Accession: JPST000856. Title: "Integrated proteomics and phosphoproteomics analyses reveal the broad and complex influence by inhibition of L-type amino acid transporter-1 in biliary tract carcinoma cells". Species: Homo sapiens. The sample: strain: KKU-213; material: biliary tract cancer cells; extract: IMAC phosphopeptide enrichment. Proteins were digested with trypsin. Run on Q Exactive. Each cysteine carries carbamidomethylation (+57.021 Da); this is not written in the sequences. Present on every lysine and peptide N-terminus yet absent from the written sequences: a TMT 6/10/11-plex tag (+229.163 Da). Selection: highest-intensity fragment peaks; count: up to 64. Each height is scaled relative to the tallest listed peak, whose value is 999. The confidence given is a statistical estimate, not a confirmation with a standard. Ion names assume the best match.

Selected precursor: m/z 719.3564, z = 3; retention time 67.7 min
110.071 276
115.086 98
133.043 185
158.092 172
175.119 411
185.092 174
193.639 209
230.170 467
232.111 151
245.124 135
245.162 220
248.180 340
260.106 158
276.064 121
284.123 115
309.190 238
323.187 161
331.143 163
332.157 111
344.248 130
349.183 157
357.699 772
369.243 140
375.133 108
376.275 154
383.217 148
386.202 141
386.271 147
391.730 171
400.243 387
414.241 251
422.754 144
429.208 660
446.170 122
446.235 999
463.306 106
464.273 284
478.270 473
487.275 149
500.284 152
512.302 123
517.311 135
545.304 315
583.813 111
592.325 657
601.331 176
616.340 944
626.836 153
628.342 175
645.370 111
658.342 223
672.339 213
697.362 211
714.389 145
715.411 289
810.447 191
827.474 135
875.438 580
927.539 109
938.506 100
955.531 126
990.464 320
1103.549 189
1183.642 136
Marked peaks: 175.119 -> y1+ +R | 349.183 -> y3+ +SS | 446.235 -> y4+ +P | 545.304 -> y5+ +V | 616.340 -> y6+ +A | 715.411 -> y7+ +V | 875.438 -> y8+ +C | 990.464 -> y9+ +D | 1103.549 -> y10+ +L | 386.271 -> b1+ +R | 193.639 -> b1++ | 517.311 -> b2+ +M | 645.370 -> b3+ +Q | 323.187 -> b3++ | 158.092 -> y1-NH3+ | 245.124 -> y2-NH3+ | 332.157 -> y3-NH3+ | 429.208 -> y4-NH3+ | 500.284 -> b2-NH3+ | 628.342 -> b3-NH3+ | 714.389 -> b4-H3PO4+ | 357.699 -> b4-H3PO4++ | 827.474 -> b5-H3PO4+ | 414.241 -> b5-H3PO4++ | 955.531 -> b6-H3PO4+ | 478.270 -> b6-H3PO4++ | 1183.642 -> b8-H3PO4+ | 592.325 -> b8-H3PO4++ | 672.339 -> b9-H3PO4++ | 185.092 -> int PS | 232.111 -> int MQ-CO | 260.106 -> int MQ | 276.064 -> int DC | 331.143 -> int CVA | 375.133 -> int DCV | 446.170 -> int DCVA | 133.043 -> immonium C(cam) | 230.170 -> cleaved tag
Leading candidate: RMQS(ph)LQLDCVAVPSSR
Confidence in the match: 0.99
Formula: C83[13C]4H152N26[15N]O30PS2
Calculated mass: 2155.0482 Da
Precursor mass error: -0.4 ppm
Intensity explained: 70%
Cleavages seen: 12 of 15
From protein: Receptor-interacting serine/threonine-protein kinase 1 (RIPK1, Q13546)
Position in protein: 317-332